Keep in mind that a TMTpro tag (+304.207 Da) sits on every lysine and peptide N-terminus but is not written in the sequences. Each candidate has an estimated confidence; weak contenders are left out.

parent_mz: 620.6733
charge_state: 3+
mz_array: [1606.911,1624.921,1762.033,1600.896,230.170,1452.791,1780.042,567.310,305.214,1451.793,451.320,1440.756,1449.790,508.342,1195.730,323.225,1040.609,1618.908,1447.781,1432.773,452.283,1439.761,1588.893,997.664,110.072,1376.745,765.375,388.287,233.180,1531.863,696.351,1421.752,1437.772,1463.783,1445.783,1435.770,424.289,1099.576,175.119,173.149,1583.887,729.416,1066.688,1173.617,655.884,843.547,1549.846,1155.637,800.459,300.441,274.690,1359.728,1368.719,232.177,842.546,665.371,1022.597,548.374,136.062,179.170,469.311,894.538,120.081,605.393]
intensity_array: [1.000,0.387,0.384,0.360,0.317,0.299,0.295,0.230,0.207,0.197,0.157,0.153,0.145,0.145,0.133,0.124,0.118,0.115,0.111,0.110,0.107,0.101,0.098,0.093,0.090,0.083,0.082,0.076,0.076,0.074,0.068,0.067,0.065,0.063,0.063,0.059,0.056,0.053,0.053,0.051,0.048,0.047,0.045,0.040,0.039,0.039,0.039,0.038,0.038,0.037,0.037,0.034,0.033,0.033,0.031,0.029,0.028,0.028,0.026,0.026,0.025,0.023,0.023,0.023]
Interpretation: FDES[+79.9663]GKGK
Assignment confidence: secure, 99%
Mods: phosphorylation on S4
Chemical formula: C61[13C]21H134N13[15N]6O26P
Error: -1.7 ppm
Intensity explained: 19%
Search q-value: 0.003
Fragment annotation:
- b2, 567.310
- whole tag, 305.214
- y1, 451.320
- y2, 508.342
- y6-H3PO4, 1195.730
- b1, 452.283
- y4, 997.664
- b4-H3PO4, 765.375
- b3, 696.351
- a1, 424.289
- y5-H3PO4, 1066.688
- y7-H3PO4 2+, 655.884
- Imm-F, 120.081

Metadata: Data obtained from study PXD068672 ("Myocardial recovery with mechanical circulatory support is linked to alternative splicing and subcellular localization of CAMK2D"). The sample is from Homo sapiens. Sample conditions: material: left ventricular myocardium. The peptides result from digestion with trypsin. MS/MS acquired on Q Exactive HF-X. Fragment peaks have been charge-reduced to 1+ wherever their charge could be determined.